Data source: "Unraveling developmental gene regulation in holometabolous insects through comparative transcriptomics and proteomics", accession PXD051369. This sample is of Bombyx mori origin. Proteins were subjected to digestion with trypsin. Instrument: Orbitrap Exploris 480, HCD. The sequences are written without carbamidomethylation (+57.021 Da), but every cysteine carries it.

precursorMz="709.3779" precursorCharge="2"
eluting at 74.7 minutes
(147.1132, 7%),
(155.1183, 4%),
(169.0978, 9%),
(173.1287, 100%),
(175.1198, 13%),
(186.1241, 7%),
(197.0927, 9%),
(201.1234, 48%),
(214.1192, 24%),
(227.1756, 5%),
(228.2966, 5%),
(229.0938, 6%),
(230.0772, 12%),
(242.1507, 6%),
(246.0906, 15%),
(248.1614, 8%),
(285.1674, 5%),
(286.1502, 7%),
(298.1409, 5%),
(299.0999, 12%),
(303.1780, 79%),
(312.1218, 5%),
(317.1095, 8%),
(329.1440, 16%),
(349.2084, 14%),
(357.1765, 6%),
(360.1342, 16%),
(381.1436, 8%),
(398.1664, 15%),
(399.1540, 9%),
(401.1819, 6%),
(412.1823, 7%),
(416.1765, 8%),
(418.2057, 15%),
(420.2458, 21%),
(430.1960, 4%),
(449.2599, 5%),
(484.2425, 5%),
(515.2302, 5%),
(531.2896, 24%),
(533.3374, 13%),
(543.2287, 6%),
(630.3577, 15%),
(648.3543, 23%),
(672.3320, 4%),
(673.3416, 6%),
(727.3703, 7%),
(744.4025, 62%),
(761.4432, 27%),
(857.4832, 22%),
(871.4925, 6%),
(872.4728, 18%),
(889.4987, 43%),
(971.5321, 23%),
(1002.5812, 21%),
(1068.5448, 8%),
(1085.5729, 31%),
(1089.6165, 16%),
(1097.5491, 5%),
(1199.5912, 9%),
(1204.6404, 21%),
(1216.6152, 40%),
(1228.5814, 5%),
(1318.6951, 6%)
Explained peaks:
* 147.11 = y1
* 186.12 = a2
* 197.09 = b2-17
* 214.12 = b2
* 230.08 = ND internal
* 242.15 = IQ internal
* 248.16 = y2
* 299.10 = NDS-18 internal
* 312.12 = b3-17
* 317.11 = NDS internal
* 329.14 = b3
* 349.21 = y3
* 357.18 = QLD internal
* 398.17 = b4-18
* 399.15 = b4-17
* 416.18 = b4
* 420.25 = y4
* 430.20 = NDSI internal
* 533.34 = y5
* 648.35 = y6
* 744.40 = y7-17
* 761.44 = y7
* 871.49 = y8-18
* 872.47 = y8-17
* 889.50 = y8
* 1002.58 = y9
* 1089.62 = y10
* 1204.64 = y11
* 1318.70 = y12
Peptide: VNDSIQLDIATTK, probability 90%
PTMs: none
Monoisotopic mass: 1416.7460 Da
Bond coverage: 12 of 12
Protein match: Small ribosomal subunit protein eS4 (RpS4, Q5UAP0)
Protein's organism: Bombyx mori
Measured neutral mass: 1416.741 Da
Order taken from the database: none
Another precursor seems to contribute: TVMNNINVLDQR, charge 2, m/z 708.87; its peaks: y1 175.12, b2 201.12, y2 303.18, y3 418.21, y4 531.29, y5 630.36, y7 857.48, y8 971.53, y9 1085.57, y10 1216.62